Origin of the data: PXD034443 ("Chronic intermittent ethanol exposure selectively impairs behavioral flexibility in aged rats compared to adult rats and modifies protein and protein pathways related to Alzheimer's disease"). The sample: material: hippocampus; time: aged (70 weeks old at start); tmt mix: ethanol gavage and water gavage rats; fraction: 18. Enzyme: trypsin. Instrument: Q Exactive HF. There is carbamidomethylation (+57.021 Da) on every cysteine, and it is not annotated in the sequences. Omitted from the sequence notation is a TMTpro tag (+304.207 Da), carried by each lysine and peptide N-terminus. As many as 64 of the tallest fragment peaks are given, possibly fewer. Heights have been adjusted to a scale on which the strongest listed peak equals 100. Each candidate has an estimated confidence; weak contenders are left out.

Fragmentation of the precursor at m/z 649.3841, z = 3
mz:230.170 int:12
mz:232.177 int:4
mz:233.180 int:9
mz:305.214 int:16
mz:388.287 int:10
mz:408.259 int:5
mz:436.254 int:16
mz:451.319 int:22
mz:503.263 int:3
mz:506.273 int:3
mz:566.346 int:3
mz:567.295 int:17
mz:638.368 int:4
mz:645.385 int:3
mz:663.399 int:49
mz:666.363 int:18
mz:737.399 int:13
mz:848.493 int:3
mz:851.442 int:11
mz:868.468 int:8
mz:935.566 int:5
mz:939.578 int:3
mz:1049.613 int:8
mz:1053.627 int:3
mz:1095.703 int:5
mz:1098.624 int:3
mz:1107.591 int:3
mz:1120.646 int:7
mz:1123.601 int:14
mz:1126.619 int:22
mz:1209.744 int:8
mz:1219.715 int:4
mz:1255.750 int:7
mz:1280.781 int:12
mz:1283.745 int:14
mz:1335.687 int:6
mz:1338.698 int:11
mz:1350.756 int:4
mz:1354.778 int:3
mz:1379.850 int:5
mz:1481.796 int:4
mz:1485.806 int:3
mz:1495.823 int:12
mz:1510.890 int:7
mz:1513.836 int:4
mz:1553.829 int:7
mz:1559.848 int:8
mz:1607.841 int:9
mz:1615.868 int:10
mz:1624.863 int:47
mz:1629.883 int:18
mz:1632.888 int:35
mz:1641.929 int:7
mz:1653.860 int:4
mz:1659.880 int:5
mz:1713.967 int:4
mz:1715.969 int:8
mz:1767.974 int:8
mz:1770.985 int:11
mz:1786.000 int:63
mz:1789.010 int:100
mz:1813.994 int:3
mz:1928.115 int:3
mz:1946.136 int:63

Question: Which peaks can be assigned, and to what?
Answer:
y1	451.319
y2	566.346
y3	663.399
y4	1095.703
y5	1209.744
y6	1280.781
y7	1379.850
y8	1510.890
b1	436.254
b2	567.295
b3	666.363
b4	737.399
b5	851.442
b6	1283.745
b8	1495.823
y3-18	645.385
a1	408.259
a3	638.368
a6	1255.750
parent	1946.136
intact tag	305.214

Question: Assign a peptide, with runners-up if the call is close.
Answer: {"MMVANKPDK": "99%"}